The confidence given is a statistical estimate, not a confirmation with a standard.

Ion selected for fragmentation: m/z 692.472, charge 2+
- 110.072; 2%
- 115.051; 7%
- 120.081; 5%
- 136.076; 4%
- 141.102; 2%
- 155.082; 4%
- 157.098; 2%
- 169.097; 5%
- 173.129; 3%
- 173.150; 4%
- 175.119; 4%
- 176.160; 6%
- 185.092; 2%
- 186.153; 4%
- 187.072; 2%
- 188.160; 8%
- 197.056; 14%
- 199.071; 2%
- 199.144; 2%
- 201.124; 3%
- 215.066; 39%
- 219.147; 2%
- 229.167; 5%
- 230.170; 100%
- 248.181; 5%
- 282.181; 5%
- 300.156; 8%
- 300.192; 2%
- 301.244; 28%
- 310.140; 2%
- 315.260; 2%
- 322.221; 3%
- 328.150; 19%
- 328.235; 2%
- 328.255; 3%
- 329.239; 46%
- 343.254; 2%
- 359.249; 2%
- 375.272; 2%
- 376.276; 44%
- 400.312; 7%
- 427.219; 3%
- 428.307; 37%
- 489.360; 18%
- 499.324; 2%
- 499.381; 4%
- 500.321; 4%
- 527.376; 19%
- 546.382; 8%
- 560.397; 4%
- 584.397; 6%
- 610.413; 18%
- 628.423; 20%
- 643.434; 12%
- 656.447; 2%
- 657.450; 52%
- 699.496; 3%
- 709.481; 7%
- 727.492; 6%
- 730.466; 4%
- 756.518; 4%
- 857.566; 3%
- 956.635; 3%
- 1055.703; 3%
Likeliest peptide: [TMT6plex]-VVVTVPALK[TMT6plex]
ID confidence: almost certain, 99%
Calculated mass: 1382.9267 Da; Intensity explained: 69%; Bonds covered: 8 of 8; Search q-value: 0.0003
Matched peaks:
376.276,y1+ +K[TMT6plex]
489.360,y2+ +L
560.397,y3+ +A
657.450,y4+ +P
756.518,y5+ +V
857.566,y6+ +T
956.635,y7+ +V
1055.703,y8+ +V
329.239,b1+ +[TMT6plex]-V
428.307,b2+ +V
527.376,b3+ +V
628.423,b4+ +T
727.492,b5+ +V
359.249,y1-NH3+
610.413,b4-H2O+
709.481,b5-H2O+
301.244,a1+
400.312,a2+
499.381,a3+
699.496,a5+
141.102,int PA-CO
169.097,int PA
173.129,int VT-CO
199.144,int VV
201.124,int VT
282.181,int PAL
300.192,int VVT
230.170,cleaved tag

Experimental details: The proteins underwent trypsin digestion. Acquisition details: instrument Q Exactive HF, fragmentation HCD.